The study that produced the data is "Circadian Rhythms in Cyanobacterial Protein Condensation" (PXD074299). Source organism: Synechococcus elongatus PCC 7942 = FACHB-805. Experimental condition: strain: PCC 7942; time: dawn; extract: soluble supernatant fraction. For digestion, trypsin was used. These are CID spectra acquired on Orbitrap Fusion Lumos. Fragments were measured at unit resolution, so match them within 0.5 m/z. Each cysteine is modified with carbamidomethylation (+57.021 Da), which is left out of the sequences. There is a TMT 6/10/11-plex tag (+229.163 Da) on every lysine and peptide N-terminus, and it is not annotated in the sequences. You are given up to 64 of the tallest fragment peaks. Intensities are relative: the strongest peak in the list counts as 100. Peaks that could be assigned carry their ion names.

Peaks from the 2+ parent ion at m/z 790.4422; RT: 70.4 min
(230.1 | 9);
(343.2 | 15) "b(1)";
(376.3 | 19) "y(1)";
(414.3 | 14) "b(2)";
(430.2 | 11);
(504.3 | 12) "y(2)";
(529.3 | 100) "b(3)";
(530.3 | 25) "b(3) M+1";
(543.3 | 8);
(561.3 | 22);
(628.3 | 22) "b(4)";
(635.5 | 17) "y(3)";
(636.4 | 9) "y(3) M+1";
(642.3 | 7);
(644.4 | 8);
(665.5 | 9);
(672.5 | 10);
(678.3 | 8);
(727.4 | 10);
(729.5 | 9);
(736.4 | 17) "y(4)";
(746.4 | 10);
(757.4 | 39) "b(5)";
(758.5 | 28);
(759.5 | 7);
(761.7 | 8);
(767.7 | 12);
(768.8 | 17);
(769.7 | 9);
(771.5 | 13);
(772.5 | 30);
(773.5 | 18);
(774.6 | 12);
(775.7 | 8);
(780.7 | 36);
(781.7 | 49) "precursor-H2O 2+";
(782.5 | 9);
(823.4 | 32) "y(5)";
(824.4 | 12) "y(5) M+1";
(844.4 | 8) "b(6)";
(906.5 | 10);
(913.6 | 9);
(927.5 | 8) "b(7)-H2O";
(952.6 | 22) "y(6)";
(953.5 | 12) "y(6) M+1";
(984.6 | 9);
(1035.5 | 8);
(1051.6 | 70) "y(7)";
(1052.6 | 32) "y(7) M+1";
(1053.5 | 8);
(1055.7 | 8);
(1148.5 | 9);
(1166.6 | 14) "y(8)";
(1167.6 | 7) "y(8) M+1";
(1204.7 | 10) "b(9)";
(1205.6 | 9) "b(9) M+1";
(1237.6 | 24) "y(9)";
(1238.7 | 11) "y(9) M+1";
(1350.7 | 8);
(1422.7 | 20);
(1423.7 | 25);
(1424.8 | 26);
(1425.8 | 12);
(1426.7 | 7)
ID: LADVESTMQK
Conf.: 0.99
PTMs: only the fixed ones
Explained intensity: 56%
Bonds covered: 9 of 9
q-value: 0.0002
From protein: Ribosome-recycling factor (frr, Q31QY0)
Protein positions: 3-12
Protein's organism: Synechococcus elongatus
Precursor neutral mass: 1578.870 Da